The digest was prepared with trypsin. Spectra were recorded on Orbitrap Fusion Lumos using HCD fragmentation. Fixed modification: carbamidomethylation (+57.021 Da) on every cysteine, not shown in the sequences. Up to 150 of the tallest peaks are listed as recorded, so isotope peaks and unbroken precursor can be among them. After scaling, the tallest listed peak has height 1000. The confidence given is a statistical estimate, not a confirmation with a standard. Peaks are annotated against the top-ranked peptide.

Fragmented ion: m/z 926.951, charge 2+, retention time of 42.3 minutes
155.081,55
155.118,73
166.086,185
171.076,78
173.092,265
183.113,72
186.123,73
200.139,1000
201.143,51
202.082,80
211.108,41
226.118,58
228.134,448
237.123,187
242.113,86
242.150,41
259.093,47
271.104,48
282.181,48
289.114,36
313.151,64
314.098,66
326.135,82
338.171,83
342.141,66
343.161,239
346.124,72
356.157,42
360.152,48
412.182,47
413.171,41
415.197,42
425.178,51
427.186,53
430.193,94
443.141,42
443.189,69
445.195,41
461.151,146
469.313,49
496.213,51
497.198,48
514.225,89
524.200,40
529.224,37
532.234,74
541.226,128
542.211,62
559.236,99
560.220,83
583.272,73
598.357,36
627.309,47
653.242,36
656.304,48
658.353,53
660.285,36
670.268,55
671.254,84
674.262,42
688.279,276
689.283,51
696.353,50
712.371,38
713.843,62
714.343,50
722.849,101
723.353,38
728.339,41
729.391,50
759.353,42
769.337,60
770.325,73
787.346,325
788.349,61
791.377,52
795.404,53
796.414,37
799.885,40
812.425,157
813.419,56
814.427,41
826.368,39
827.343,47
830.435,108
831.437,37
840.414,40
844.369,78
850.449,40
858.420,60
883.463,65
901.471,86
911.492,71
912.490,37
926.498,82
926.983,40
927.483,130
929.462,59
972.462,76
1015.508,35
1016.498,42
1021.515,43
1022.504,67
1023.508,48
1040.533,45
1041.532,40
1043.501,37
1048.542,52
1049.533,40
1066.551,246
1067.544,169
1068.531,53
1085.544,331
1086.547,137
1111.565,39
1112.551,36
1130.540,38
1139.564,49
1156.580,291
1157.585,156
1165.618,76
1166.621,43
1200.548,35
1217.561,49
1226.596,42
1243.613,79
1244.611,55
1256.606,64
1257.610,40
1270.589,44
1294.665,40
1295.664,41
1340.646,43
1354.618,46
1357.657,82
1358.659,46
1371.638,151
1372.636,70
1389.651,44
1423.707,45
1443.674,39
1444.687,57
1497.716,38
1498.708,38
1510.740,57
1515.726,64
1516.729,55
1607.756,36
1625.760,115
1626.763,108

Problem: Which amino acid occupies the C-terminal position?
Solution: The residue is phenylalanine (F).

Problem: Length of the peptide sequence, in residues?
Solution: A total of 18 residues.

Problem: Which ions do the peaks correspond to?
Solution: 166.086 [y1 +F], 237.123 [y2 +A], 338.171 [y3 +T], 1066.551 [y11], 1165.618 [y12 +V], 1294.665 [y13 +E], 1423.707 [y14 +E], 1510.740 [y15 +S], 1625.760 [y16 +D], 228.134 [b2 +NI], 343.161 [b3 +D], 430.193 [b4 +S], 559.236 [b5 +E], 688.279 [b6 +E], 787.346 [b7 +V], 844.369 [b8 +G], 972.462 [b9 +K], 1085.544 [b10 +I], 1156.580 [b11 +A], 1243.613 [b12 +S], 1357.657 [b13 +N], 1444.687 [b14 +S], 722.849 [b14²⁺], 1515.726 [b15 +A], 1048.542 [y11-H2O], 1607.756 [y16-H2O], 211.108 [b2-NH3], 326.135 [b3-NH3], 412.182 [b4-H2O], 541.226 [b5-H2O], 542.211 [b5-NH3], 670.268 [b6-H2O], 671.254 [b6-NH3], 769.337 [b7-H2O], 770.325 [b7-NH3], 827.343 [b8-NH3], 1139.564 [b11-NH3], 1226.596 [b12-NH3], 713.843 [b14-H2O²⁺], 1497.716 [b15-H2O], 799.885 [b16-H2O²⁺], 200.139 [a2], 660.285 [a6], 759.353 [a7], 155.081 [int AT-H2O], 173.092 [int AT], 186.123 [int GK], 202.082 [int SN], 259.093 [int EE], 271.104 [int SNS-H2O], 289.114 [int SNS], 346.124 [int SEE], 360.152 [int ASNS], 445.195 [int IDSE], 461.151 [int DSEE], 201.143 [a2+i], 689.283 [b6+i], 714.343 [b14-H2O²⁺+i], 723.353 [b14²⁺+i], 788.349 [b7+i], 1086.547 [b10+i], 1157.585 [b11+i], 1166.621 [y12+i], 1244.611 [b12+i], 1295.664 [y13+i], 1358.659 [b13+i], 1498.708 [b15-H2O+i], 1516.729 [b15+i], 1626.763 [y16+i]

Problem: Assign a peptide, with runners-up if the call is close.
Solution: NIDSEEVGKIASNSATAF, firm

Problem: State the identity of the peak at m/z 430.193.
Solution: Ion: b4. m/z: 430.193. Corresponds to the first 4 residues (NIDS), charge 1+.